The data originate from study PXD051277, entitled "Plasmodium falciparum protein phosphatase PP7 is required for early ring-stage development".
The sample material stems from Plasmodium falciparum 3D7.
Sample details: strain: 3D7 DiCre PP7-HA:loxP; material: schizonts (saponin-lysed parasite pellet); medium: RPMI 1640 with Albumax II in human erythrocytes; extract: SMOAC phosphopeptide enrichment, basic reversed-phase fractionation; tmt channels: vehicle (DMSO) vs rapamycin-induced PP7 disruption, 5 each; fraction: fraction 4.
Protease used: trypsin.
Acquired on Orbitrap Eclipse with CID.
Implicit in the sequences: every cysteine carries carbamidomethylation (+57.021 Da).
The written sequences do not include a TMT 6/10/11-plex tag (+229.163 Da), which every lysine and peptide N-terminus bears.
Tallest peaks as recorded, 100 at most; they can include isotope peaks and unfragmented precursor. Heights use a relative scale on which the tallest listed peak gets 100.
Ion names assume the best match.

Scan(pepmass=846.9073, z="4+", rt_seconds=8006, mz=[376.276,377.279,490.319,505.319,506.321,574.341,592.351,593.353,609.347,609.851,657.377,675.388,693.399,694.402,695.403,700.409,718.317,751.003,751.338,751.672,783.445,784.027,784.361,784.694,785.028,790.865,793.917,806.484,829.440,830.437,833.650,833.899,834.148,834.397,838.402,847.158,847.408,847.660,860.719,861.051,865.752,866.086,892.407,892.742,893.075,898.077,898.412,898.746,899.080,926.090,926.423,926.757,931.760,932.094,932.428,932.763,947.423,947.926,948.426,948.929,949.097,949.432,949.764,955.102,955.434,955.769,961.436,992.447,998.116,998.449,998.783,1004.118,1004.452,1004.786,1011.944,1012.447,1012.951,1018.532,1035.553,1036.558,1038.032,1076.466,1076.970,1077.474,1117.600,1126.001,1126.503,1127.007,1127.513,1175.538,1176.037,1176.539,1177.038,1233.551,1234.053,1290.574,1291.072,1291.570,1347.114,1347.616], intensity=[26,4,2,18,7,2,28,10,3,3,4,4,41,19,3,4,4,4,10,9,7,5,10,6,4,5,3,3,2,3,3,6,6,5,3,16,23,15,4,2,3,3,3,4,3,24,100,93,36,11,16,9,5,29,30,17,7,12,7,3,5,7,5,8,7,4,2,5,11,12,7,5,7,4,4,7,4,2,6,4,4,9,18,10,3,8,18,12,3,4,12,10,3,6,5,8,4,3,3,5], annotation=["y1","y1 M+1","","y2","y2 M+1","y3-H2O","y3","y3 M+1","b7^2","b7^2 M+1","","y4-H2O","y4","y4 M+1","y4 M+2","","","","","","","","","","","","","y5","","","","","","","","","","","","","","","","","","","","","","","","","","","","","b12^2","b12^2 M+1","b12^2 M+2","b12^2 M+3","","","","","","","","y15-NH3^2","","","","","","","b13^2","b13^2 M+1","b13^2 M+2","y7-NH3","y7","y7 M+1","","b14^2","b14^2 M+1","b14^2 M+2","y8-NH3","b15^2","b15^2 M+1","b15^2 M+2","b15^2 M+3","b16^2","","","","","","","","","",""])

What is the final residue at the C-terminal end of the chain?
The residue is lysine (K).

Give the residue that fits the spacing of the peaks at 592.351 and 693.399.
The difference is 101.048, which corresponds to threonine (T), residue mass 101.048.

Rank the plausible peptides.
{"KNSNTVDS[Phospho]S[Phospho]ENVEEVVDNLTSEK": "90%"}

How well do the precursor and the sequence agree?
By calculation the m/z is 846.9071, which means an error of +0.3 ppm.

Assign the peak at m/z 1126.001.
For m/z 1126.001, the assignment is b15^2: the first 15 residues (KNSNTVDSSENVEEV), charge 2+.

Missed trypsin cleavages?
n = 1; after K1.